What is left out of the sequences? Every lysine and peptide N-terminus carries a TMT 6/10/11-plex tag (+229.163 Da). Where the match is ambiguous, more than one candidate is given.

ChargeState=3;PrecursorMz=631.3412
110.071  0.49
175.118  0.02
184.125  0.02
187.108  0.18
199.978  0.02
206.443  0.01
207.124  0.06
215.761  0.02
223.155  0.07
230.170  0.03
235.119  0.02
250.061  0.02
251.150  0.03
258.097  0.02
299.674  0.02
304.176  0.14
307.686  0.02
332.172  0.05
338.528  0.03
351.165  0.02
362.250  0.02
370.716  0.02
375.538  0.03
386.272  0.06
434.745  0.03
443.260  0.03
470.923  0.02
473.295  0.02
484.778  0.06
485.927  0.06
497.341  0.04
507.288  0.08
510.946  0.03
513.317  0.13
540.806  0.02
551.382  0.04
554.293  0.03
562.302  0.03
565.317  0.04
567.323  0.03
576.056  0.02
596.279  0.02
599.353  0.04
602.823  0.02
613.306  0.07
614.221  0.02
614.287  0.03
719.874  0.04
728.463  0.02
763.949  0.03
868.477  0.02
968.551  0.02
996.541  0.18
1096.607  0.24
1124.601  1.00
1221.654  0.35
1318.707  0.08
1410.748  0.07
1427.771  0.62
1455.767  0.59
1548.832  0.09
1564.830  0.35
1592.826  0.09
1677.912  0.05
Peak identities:
- 110.071: imm H
- 187.108: y2
- 207.124: int PH-CO
- 223.155: int HI-CO
- 230.170: intact tag
- 235.119: int PH
- 251.150: int HI
- 332.172: int PPH
- 370.716: b4++
- 386.272: b1
- 434.745: b5++
- 554.293: b7-NH3++
- 602.823: b8-NH3++
- 719.874: b10-NH3++
- 868.477: b5
- 968.551: a6
- 996.541: b6
- 1096.607: a7
- 1124.601: b7
- 1221.654: b8
- 1318.707: b9
- 1427.771: a10
- 1455.767: b10
- 1564.830: a11
- 1592.826: b11
Peptide matches:
* RPQEQQQPPHHIPA: 99%
Modified residues: only the fixed ones; Formula: C80[13C]4H131N26[15N]O23; Calculated monoisotopic mass: 1891.0016 Da; Error: +0.1 ppm; Share of listed intensity explained: 76%; Bonds covered: 10 of 13; Source protein: LIM and SH3 domain protein 1 (LASP1, A0A8I3RXT2); Residues: 210-223; Organism: Canis lupus; Measured neutral mass: 1891.002 Da; Cleavage: one end was not made by the enzyme; Order not fixed by the main ion series: P2-E4, P13-A14

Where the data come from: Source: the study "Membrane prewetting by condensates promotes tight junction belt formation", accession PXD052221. Sample: Canis lupus familiaris. Conditions of this sample: strain: MDCK-II. The digest was prepared with trypsin. Mass spectrometer used: Orbitrap Fusion Lumos.